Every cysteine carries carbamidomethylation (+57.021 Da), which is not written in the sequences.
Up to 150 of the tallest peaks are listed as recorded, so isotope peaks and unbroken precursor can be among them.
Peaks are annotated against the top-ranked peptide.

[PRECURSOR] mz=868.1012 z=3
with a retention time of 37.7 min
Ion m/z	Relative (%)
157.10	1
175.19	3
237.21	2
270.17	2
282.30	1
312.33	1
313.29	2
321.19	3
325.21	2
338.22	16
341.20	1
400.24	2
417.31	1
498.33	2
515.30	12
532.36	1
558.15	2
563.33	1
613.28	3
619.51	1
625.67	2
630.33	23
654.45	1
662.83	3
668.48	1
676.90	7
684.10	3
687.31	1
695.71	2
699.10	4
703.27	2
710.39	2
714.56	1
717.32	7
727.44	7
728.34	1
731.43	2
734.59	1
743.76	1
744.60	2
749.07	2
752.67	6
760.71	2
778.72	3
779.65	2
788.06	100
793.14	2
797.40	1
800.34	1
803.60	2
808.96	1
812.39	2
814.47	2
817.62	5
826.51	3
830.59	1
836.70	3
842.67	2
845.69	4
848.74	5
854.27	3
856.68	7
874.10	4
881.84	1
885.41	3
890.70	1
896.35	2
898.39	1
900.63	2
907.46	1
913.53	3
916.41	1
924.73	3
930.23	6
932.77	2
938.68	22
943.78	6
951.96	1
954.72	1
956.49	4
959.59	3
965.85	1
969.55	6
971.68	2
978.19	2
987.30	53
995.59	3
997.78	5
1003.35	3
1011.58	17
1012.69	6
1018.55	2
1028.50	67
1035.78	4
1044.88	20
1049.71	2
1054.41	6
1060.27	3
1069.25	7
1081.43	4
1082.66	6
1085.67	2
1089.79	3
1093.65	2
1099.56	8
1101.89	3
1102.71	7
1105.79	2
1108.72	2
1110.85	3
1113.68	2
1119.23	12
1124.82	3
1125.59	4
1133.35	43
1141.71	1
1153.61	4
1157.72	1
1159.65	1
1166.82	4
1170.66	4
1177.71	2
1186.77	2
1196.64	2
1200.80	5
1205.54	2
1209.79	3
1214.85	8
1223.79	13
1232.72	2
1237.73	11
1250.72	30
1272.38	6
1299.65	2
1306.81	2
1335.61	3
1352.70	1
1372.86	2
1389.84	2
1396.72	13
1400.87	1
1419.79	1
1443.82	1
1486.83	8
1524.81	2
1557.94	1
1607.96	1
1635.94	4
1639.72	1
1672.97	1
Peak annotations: 175.19 y1 | 338.22 y2 | 727.44 y5 | 969.55 y7 | 1082.66 y8 | 1153.61 y9 | 1250.72 y10 | 788.06 y13(2+) | 845.69 y14(2+) | 943.78 y16(2+) | 987.30 y17(2+) | 1044.88 y18(2+) | 1166.82 y20(2+) | 1223.79 y21(2+) | 515.30 b4 | 630.33 b5 | 717.32 b6 | 913.53 b8 | 1028.50 b9 | 1099.56 b10 | 1196.64 b11 | 676.90 b12(2+) | 817.62 b15(2+) | 874.10 b16(2+) | 938.68 b17(2+) | 1133.35 b20(2+) | 321.19 y2-17 | 1232.72 y10-18 | 1389.84 y11-17 | 1486.83 y12-17 | 613.28 b5-17 | 1081.43 b10-18 | 1335.61 b12-17 | 1011.58 b9-17 or b18(2+) | 1214.85 b21(2+) or y21-18(2+) | 728.34 y5 M+1
Sequence: RNEDDSPVDAPRPALIEFLEYR
Certainty: confident, 99%
Could also be: n/a
PTMs: none
Calculated mass: 2601.2823 Da
Precursor mass error: -0.2 ppm
Intensity explained: 64%
Precursor neutral mass: 2601.282 Da
Stretches of unproven order: E3-D4, P7-V8, F18-E20

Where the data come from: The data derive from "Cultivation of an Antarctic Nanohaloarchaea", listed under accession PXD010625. Sample details: run type: fraction series; organism: Candidatus Nanohaloarchaeum antarcticus with Halorubrum lacusprofundi (enrichment co-culture); material: cells (whole cell protein extract); extract: SDS-PAGE gel slice, in-gel trypsin digest; fraction: gel slice below 52 kDa. The digesting enzyme was trypsin. Instrument | Orbitrap Fusion Lumos. The fragment scans are low resolution (about ±0.5 m/z).